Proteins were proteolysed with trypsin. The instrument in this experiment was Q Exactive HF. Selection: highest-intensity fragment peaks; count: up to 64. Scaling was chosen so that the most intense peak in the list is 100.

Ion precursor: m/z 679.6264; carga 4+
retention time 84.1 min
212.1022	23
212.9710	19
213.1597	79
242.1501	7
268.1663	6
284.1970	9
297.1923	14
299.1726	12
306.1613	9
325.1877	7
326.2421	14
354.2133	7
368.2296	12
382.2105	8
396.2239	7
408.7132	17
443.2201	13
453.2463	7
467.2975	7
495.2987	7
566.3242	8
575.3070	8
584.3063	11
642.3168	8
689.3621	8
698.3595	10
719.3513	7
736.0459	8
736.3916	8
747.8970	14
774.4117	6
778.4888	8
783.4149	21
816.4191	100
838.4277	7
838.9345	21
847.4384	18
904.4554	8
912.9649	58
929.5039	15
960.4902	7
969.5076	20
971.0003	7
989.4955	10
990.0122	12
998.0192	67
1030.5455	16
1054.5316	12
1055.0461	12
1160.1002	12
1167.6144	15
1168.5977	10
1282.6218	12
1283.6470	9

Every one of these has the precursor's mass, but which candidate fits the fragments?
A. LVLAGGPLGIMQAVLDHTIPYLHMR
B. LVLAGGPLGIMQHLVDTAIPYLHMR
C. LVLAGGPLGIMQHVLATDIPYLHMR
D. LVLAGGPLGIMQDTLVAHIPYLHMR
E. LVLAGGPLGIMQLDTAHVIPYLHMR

Pick A, LVLAGGPLGIMQAVLDHTIPYLHMR. Matched b and y ions by option: 20 for A, 14 for B, 14 for C, 14 for D and 14 for E.

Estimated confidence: 99%
Marked peaks:
y2 306.1613
y3 443.2201
y6 816.4191
y6(2+) 408.7132
y7 929.5039
y8 1030.5455
y9 1167.6144
y9(2+) 584.3063
y10 1282.6218
y11(2+) 698.3595
y12(2+) 747.8970
y13(2+) 783.4149
y14(2+) 847.4384
y15(2+) 912.9649
y16(2+) 969.5076
y17(2+) 998.0192
y21(2+) 1160.1002
b2 213.1597
b3 326.2421
b9 778.4888
y9-H2O(2+) 575.3070
y11-H2O(2+) 689.3621
y13-H2O(2+) 774.4117
y14-H2O(2+) 838.4277
y14-NH3(2+) 838.9345
y15-NH3(2+) 904.4554
y16-H2O(2+) 960.4902
y17-NH3(2+) 989.4955
int GGP 212.1022
int LAG 242.1501
int GPL 268.1663
int VLA 284.1970
int QAV 299.1726
int GGPL 325.1877